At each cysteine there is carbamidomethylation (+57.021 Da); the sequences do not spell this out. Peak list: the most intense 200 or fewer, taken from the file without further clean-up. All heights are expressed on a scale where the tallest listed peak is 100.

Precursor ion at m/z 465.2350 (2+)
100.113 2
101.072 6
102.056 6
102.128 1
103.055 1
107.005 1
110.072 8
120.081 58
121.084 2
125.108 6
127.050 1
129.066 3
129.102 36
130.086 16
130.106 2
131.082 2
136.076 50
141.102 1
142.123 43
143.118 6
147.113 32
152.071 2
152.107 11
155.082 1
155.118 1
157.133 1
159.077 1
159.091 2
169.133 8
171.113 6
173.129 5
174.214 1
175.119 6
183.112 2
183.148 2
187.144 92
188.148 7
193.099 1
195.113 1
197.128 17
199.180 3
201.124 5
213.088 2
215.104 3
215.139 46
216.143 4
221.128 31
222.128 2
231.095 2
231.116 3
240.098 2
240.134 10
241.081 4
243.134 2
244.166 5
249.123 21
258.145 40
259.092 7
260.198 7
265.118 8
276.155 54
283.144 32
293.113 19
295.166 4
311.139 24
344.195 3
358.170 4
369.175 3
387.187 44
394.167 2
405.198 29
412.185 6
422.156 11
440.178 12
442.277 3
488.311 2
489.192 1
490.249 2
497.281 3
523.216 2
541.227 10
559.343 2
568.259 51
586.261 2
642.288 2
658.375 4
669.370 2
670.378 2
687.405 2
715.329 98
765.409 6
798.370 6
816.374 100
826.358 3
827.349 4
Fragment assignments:
102.056: immonium E
120.081: immonium F
121.084: immonium F isotope
129.102: y1-H2O
130.086: y1-NH3
130.106: y1-H2O isotope
136.076: immonium Y
147.113: y1
187.144: a2
188.148: a2 isotope
197.128: b2-H2O
215.139: b2
216.143: b2 isotope
221.128: TF-CO internal
231.095: EE-CO internal
241.081: EE-H2O internal
249.123: TF internal
258.145: y2-H2O
259.092: EE internal
265.118: YE-CO internal
276.155: y2
283.144: FY-CO internal
293.113: YE internal
311.139: FY internal
344.195: b3-H2O
358.170: y5++
387.187: y3-H2O
405.198: y3
412.185: TFY internal
422.156: YEE internal
440.178: FYE internal
541.227: TFYE internal
568.259: y4
715.329: y5
798.370: y6-H2O
816.374: y6
ID: ITFYEEK
Probability: 0.99
PTMs: none
Precursor mass error: +1.3 ppm
Taxon: Danio rerio
Observed mass: 928.455 Da
Order not fixed by the main ion series: none

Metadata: The sample originates from Danio rerio. The sample: material: larval heads. Protein digestion was performed with trypsin. The spectra were recorded on Q Exactive. Peaks come from MaxQuant's processed lists, in which most multiply charged fragments are given as 1+.